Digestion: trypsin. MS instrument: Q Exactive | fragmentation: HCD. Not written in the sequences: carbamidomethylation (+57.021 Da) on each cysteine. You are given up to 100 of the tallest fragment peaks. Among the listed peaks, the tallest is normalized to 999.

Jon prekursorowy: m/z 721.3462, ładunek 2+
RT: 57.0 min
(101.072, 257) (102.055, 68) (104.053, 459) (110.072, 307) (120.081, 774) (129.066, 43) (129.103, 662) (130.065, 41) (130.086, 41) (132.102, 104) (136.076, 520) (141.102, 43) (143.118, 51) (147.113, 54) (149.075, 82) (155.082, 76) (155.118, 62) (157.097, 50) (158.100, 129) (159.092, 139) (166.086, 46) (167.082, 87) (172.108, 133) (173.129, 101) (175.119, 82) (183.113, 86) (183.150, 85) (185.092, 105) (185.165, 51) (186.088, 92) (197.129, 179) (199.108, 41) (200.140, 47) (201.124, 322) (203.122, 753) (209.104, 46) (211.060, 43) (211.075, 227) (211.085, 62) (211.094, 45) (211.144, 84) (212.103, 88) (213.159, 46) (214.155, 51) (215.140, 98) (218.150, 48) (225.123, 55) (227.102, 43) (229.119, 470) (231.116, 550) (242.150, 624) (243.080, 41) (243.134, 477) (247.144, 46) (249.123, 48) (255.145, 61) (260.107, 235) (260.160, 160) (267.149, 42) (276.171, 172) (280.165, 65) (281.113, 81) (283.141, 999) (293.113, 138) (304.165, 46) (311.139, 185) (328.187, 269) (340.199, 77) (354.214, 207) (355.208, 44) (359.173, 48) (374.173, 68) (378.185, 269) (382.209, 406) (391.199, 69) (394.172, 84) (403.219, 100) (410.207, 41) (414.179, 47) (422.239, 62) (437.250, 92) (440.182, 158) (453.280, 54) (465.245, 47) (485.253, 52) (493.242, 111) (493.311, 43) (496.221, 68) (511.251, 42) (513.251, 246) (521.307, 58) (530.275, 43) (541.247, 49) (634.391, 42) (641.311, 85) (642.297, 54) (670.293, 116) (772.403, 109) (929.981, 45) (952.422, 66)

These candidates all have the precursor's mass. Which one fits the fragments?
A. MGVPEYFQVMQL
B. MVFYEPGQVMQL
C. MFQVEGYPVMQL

MVFYEPGQVMQL (B). Looking at matched b and y ions, we get 4 for A, 9 for B and 4 for C.

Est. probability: 0.99
Annotation:
m/z 101.072: imm(Q)
m/z 102.055: imm(E)
m/z 104.053: imm(M)
m/z 120.081: imm(F)
m/z 132.102: y1
m/z 136.076: imm(Y)
m/z 203.122: a2
m/z 231.116: b2
m/z 242.150: y2-H2O
m/z 243.134: y2-NH3
m/z 260.160: y2
m/z 283.141: internal-PGQ
m/z 359.173: internal-QVM
m/z 374.173: y3-NH3
m/z 378.185: b3
m/z 382.209: internal-PGQV
m/z 391.199: y3
m/z 410.207: internal-VFY
m/z 440.182: internal-FYE
m/z 513.251: a4
m/z 541.247: b4
m/z 641.311: internal-PGQVMQ
m/z 642.297: a5
m/z 670.293: b5
m/z 772.403: y7
m/z 952.422: b8